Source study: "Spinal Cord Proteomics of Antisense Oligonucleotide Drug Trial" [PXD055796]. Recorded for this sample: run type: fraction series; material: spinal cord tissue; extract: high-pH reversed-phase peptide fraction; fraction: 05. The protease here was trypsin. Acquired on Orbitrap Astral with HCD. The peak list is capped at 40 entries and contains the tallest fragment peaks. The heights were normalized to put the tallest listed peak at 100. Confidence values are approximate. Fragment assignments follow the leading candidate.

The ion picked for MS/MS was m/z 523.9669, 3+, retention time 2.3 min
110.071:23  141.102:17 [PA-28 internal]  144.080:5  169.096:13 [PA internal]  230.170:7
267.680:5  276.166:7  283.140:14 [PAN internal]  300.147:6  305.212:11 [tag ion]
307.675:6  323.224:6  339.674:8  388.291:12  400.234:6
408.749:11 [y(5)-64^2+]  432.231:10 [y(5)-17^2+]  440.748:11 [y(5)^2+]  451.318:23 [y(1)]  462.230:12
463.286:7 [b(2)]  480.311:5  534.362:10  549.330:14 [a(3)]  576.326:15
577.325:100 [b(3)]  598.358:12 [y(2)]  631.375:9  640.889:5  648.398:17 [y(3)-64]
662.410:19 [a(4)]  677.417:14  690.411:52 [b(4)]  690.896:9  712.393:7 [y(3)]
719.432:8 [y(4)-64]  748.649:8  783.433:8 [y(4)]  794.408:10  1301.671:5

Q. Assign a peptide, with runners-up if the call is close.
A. [TMTpro]-TGNLPANM[Oxidation]K[TMTpro]
Certainty: confident, 99%